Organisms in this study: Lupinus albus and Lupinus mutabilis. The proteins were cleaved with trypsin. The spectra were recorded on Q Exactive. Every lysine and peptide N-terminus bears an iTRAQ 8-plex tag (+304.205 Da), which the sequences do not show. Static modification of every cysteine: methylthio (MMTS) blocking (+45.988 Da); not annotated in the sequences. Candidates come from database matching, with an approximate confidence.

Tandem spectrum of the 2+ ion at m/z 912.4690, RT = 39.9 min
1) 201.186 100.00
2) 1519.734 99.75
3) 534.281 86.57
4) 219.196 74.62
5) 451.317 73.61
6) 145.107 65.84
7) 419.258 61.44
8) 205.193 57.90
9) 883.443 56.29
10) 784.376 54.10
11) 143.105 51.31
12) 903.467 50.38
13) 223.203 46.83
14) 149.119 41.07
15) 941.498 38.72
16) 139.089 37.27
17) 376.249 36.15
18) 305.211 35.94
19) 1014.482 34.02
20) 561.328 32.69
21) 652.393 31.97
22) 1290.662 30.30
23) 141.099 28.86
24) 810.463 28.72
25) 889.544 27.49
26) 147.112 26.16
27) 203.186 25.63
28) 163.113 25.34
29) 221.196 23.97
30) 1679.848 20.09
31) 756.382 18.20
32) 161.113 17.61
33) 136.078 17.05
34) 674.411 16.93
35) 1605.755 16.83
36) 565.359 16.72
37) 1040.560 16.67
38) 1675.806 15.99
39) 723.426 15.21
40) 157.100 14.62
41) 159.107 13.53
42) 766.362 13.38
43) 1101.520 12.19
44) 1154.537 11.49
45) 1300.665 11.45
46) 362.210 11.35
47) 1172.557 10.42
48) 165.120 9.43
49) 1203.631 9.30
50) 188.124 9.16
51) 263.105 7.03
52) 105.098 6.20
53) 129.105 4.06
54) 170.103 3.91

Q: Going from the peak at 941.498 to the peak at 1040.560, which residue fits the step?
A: The residue mass of valine (V) is 99.068, which matches the gap of 99.062.

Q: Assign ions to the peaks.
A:
y1 +K 451.317
y3 +GG 565.359
y4 +S 652.393
y5 +A 723.426
y6 +S 810.463
y7 +M 941.498
y8 +V 1040.560
y9 +Y 1203.631
y10 +S 1290.662
b1 +N 419.258
b2 +D 534.281
b4 +SY 784.376
b5 +V 883.443
b6 +M 1014.482
b7 +S 1101.520
b8 +A 1172.557
b4-H2O 766.362
b8-H2O 1154.537
a4 756.382
p-H2O++ 903.467
Imm-Y 136.078
whole tag 305.211

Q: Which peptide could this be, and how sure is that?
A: NDSYVMSASGGK
Confidence: 90%

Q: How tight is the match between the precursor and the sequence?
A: Theory gives m/z 912.4745; the error is then -6.0 ppm.